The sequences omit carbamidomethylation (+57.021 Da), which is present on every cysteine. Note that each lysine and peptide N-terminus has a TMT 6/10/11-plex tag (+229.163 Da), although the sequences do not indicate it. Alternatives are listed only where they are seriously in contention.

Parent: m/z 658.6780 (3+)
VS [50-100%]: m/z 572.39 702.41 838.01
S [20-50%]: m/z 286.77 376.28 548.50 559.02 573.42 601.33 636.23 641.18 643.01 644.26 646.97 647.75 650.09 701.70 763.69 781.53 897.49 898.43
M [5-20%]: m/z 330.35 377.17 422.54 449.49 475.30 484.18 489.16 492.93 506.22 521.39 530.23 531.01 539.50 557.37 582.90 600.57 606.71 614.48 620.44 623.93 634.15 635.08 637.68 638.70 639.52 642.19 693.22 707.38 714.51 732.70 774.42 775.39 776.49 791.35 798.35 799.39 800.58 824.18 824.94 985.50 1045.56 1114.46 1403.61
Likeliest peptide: EWN(-17.03)GVVSESDSPVK - moderate, 70%
Peak identities:
286.77  y(3)^2+
330.35  y(4)^2+
376.28  y(1)
377.17  y(1) isotope
475.30  y(2)
492.93  b(7)^2+
539.50  y(8)^2+
548.50  b(8)-18^2+
557.37  b(8)^2+
572.39  y(3)
573.42  y(3) isotope
638.70  y(10)^2+
701.70  b(11)^2+
774.42  y(5)
775.39  y(5) isotope
798.35  b(5)
897.49  b(6)

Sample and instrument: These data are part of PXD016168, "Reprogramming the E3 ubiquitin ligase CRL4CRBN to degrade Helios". The sample material stems from Homo sapiens. Conditions of this sample: run type: fraction series; strain: Jurkat; material: cells; health: T-cell acute lymphoblastic leukemia cell line; time: 4 hours; tmt channels: vehicle (DMSO) x3, ALV1 1 µM, ALV2 1 µM; fraction: 5. The peptides come from proteins digested with trypsin. Spectra were acquired by CID fragmentation; the instrument was Orbitrap Fusion Lumos. Fragment tolerance: 0.5 m/z.